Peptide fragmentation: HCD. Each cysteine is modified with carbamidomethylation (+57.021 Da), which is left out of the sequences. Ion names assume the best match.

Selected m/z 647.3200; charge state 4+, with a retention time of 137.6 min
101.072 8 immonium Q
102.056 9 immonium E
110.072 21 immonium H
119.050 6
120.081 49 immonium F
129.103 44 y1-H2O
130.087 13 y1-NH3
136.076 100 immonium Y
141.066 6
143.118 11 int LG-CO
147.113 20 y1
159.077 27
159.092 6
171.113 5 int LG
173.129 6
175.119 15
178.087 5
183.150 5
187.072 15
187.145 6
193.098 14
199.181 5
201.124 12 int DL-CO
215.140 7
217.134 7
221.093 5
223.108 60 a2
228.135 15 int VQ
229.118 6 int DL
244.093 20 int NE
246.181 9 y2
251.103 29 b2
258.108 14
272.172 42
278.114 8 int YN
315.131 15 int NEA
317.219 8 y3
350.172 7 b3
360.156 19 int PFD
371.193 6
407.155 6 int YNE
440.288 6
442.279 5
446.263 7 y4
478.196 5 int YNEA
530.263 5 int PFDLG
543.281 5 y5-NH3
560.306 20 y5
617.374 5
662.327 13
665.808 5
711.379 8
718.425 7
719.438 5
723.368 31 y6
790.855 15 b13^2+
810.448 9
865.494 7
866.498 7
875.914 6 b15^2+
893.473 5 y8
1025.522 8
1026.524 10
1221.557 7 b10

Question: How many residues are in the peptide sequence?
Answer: 22 amino acid residues.

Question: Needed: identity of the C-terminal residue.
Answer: Lysine [K].

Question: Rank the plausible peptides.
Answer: SYVQFKEDSHPFDLGLYNEAVK (99%)